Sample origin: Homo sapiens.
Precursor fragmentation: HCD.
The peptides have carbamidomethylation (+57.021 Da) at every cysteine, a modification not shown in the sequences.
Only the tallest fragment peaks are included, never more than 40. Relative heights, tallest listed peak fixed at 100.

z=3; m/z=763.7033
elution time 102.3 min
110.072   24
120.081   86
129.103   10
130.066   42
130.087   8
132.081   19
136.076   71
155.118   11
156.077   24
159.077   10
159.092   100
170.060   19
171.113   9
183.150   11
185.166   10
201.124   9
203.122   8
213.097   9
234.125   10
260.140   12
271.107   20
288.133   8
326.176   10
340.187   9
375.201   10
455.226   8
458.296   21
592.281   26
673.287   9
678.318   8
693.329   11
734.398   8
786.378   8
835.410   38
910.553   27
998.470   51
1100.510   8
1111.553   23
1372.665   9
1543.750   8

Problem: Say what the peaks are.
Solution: 110.072 is immonium H; 120.081 is immonium F; 136.076 is immonium Y; 156.077 is y1; 159.092 is immonium W; 171.113 is int LG; 201.124 is int SL; 213.097 is y2; 260.140 is a2; 288.133 is b2; 326.176 is y3; 375.201 is int INF; 455.226 is y4; 592.281 is y5; 678.318 is y12-NH3^2; 693.329 is y6; 835.410 is y8; 998.470 is y9; 1111.553 is y10; 1372.665 is y12

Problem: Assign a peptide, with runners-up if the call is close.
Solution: WTDGSSLGINFLYAATHELGH
P(correct): 0.99
Competing matches: none found

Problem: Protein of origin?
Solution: Matrilysin (MMP7, P09237), residues 198 to 218.

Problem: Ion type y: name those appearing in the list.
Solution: y1, y2, y3, y4, y5, y6, y8, y9, y10 and y12.

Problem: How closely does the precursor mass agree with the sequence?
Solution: Since the calculated m/z is 763.7027, the error works out to +0.8 ppm.